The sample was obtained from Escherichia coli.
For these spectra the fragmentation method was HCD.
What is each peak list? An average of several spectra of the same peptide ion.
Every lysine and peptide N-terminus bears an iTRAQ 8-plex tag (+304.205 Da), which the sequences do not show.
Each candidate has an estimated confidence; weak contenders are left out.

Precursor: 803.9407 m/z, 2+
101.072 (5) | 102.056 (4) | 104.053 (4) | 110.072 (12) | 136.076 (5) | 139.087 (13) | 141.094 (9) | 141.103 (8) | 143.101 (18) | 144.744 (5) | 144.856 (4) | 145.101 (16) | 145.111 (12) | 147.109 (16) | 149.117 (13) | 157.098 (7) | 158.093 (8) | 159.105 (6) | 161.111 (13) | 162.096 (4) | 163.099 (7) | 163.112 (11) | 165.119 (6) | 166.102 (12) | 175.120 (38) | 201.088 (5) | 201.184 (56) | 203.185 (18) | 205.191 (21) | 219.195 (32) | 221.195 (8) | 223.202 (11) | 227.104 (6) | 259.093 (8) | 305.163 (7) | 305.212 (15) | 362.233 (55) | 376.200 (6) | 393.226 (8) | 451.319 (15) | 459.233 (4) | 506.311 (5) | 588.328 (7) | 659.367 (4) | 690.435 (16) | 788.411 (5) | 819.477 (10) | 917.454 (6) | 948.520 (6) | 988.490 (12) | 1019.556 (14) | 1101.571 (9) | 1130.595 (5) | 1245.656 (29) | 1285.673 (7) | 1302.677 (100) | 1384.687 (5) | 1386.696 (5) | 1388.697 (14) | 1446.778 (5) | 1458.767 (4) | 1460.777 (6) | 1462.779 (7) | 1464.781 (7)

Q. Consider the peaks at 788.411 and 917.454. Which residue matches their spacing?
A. The residue matching the gap of 129.043 is glutamate (E), residue mass 129.043.

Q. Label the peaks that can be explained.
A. 362.233: b1, 175.120: y1, 1245.656: y11, 690.435: y6, 305.212: tag ion, 1019.556: y9, 988.490: b7, 819.477: y7, 1101.571: b8, 158.093: y1-NH3, 393.226: y3, 305.163: y2-NH3, 588.328: b3, 948.520: y8, 376.200: y3-NH3, 917.454: b6, 788.411: b5, 506.311: y4, 1130.595: y10-H2O, 102.056: immonium E, 659.367: b4

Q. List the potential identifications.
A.
#1 GPEAEEALIAFR - very high, 99%

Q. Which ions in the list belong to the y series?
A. y1, y3, y4, y6, y7, y8, y9 and y11.

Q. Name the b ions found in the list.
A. b1, b3, b4, b5, b6, b7 and b8.